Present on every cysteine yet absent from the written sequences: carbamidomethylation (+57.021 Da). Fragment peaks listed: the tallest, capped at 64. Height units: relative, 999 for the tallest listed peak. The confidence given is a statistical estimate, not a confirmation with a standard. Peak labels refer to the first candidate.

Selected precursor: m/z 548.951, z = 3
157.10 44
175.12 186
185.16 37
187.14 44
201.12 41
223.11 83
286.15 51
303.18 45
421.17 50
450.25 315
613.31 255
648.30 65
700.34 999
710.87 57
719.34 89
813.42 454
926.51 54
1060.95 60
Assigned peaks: {"y(1)": 175.12, "y(2)": 303.18, "y(3)": 450.25, "y(4)": 613.31, "y(5)": 700.34, "y(6)": 813.42, "y(7)": 926.51, "b(2)": 157.10, "b(6)": 648.30, "b(7)": 719.34, "y(2)-NH3": 286.15, "internal-IS": 201.12, "internal-GSFE": 421.17}
Candidate: VGSFEQALISYFQR
Assignment confidence: confident
Modified residues: none
Chemical formula: C76H113N19O22
Monoisotopic mass: 1643.8308 Da
Explained intensity: 90%
From protein: ATP synthase subunit alpha (atpA, Q9HT18)
Protein's organism: Pseudomonas aeruginosa
Measured neutral mass: 1643.831 Da

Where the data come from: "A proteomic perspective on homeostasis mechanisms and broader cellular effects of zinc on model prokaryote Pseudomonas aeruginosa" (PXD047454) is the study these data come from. Derived from Pseudomonas aeruginosa PAO1. Proteomic study of how zinc availability affects Pseudomonas aeruginosa, comparing cultures grown in M9 minimal medium with or without 14.2 µM added Zn2+. Strain MPAO1 and a cntM knockout unable to make the zinc-complexing metabolite pseudopaline were used, with biological triplicates analysed by both DDA and DIA. Experimental condition: material: cells; medium: M9 minimal medium; time: 16 h (mid-log phase). Digestion enzyme: trypsin. Data acquired on Q Exactive.